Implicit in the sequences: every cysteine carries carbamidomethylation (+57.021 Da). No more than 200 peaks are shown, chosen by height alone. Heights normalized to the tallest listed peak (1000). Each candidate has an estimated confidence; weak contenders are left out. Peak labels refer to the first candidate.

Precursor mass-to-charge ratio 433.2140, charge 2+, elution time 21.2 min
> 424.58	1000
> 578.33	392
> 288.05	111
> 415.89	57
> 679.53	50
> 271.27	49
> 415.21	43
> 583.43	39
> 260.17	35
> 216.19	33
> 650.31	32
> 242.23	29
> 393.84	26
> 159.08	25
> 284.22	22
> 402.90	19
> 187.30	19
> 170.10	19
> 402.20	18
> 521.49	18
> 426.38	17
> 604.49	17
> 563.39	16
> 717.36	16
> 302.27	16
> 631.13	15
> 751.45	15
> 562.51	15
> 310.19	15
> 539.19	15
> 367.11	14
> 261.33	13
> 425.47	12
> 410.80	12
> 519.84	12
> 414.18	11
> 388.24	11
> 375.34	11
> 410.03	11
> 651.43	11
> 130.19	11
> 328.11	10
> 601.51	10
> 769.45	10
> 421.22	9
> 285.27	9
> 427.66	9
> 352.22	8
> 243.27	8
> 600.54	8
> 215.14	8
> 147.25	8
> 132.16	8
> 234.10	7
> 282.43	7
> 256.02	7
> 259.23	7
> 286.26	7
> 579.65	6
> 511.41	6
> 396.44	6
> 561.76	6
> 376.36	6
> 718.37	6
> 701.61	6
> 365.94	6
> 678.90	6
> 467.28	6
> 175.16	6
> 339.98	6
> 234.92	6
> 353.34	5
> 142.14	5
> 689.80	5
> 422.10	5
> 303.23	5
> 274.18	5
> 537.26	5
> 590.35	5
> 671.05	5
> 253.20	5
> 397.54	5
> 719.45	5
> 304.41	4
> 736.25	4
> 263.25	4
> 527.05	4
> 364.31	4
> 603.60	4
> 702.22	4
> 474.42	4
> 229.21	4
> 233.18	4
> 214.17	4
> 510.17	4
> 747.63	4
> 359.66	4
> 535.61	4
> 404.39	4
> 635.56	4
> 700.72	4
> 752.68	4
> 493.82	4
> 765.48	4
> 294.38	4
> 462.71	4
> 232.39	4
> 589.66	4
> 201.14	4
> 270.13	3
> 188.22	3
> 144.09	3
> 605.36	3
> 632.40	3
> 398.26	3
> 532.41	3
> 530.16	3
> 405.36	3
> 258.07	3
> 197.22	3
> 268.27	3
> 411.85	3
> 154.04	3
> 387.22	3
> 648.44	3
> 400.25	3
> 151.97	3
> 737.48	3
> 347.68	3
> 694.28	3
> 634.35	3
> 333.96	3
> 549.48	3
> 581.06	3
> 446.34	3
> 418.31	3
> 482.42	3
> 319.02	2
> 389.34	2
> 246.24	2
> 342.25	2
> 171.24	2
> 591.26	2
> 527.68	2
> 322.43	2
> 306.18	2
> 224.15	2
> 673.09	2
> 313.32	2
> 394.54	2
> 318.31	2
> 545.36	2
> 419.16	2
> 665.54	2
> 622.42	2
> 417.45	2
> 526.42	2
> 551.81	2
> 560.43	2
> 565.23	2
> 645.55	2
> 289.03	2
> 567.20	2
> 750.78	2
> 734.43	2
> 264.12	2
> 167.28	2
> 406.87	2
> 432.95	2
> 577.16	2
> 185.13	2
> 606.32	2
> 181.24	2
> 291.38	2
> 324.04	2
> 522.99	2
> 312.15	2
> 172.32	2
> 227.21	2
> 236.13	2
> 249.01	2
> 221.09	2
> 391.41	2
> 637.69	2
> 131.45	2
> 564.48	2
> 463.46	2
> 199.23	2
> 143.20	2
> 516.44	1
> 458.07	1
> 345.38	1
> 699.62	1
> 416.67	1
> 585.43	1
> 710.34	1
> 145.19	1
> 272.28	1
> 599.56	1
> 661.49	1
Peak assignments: 578.33: y6; 679.53: y7; 288.05: b2; 271.27: b2-NH3; 260.17: a2; 424.58: precursor-H2O 2+
First choice: WTGPGGYK
How sure: 99%
PTMs: none; Formula: C41H56N10O11; Monoisotopic mass: 864.4130 Da; Precursor error: +0.5 ppm; Matched intensity: 57%; Precursor neutral mass: 864.413 Da; Stretches of unproven order: G3-K8

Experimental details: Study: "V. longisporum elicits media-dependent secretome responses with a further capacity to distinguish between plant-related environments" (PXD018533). The biological source of the sample is Verticillium longisporum. Sample details: strain: Vl43; material: culture supernatant (exoproteome); medium: simulated xylem medium; time: 4 days in test medium after 4 days pre-culture. Proteolysis: trypsin. Instrument = LTQ Orbitrap Velos; fragmentation = CID. Fragment tolerance: 0.5 m/z.